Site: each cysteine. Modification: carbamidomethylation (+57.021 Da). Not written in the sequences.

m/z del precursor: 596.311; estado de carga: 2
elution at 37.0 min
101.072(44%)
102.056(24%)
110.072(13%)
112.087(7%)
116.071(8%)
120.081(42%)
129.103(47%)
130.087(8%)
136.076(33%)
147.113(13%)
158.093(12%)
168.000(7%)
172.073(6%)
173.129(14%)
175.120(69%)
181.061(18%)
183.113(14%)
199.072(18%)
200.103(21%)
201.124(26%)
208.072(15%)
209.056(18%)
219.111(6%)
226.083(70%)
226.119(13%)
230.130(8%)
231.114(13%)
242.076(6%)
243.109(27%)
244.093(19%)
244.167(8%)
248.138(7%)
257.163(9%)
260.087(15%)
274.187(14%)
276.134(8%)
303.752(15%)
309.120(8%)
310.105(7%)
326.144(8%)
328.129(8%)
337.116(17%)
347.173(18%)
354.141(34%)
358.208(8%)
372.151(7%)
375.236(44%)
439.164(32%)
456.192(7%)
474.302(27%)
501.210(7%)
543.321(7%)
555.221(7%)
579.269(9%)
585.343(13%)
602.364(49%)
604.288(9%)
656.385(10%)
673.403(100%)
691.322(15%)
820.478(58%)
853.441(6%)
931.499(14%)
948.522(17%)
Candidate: ENQFAQVTVR 99%
Modified residues: none
Chemical formula: C51H82N16O17
Calculated monoisotopic mass: 1190.6044 Da
Species: Drosophila melanogaster
Observed mass: 1190.607 Da
Order taken from the database: E1-N2
Assignments:
101.072,immonium Q
102.056,a1
112.087,immonium R-NH3
120.081,immonium F
158.093,y1-NH3
173.129,int. VT-CO
175.120,y1
183.113,int. VT-H2O
200.103,int. AQ
201.124,int. VT
219.111,int. FA
226.083,b2-H2O
243.109,int. NQ
244.093,b2
248.138,int. QF-CO
257.163,y2-NH3
274.187,y2
276.134,int. QF
347.173,int. QFA
354.141,b3-H2O
358.208,y3-NH3
372.151,b3
375.236,y3
474.302,y4
501.210,b4-H2O
585.343,y5-NH3
602.364,y5
673.403,y6
820.478,y7
931.499,y8-NH3
948.522,y8

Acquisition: The sample was obtained from Drosophila melanogaster. Proteins were digested with trypsin. The peptide ions were fragmented by HCD; the mass spectrometer was Q Exactive.